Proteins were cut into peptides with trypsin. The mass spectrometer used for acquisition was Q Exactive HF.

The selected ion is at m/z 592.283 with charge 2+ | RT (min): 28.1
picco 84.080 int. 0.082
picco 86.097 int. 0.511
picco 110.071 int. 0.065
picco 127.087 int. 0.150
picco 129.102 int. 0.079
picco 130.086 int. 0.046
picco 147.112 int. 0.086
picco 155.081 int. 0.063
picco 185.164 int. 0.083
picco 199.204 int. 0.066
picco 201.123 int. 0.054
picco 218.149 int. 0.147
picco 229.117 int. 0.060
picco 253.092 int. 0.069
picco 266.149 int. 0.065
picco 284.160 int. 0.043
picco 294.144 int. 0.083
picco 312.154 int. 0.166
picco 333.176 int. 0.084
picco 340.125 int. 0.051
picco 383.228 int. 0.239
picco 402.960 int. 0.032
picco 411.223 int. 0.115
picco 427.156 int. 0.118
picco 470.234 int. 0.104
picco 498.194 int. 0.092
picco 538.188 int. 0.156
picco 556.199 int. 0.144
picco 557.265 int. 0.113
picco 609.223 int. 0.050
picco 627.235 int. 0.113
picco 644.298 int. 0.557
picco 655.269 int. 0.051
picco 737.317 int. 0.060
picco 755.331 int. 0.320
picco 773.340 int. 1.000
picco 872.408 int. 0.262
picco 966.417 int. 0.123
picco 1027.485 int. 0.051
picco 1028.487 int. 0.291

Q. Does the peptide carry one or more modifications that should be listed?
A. Yes, record cyclisation to pyroglutamate on the N-terminus.

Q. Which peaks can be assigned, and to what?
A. 84.080: immonium K-NH3, 86.097: immonium L/I, 110.071: immonium H, 129.102: y1-H2O, 130.086: y1-NH3, 147.112: y1, 201.123: y2-NH3, 218.149: y2, 229.117: int(VE), 253.092: int(HD), 284.160: a3, 294.144: b3-H2O, 312.154: b3, 333.176: y3, 340.125: int(SHD), 383.228: a4, 411.223: b4, 427.156: int(SSHD), 470.234: y4, 557.265: y5, 644.298: y6, 755.331: y7-H2O, 773.340: y7, 872.408: y8, 966.417: b9

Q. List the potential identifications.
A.
- (-17.03)-QSLVESSHDAK [secure, 99%]

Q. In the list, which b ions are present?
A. b3, b4 and b9.

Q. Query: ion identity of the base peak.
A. That peak, m/z 773.340, is y7: the last 7 residues (ESSHDAK), charge 1+.

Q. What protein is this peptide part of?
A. Erythrocyte membrane protein, putative (A0A5K4F7L8), residues 968 to 978.

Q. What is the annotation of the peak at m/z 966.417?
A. m/z: 966.417 | Ion: b9 | Description: the first 9 residues (QSLVESSHD), charge 1+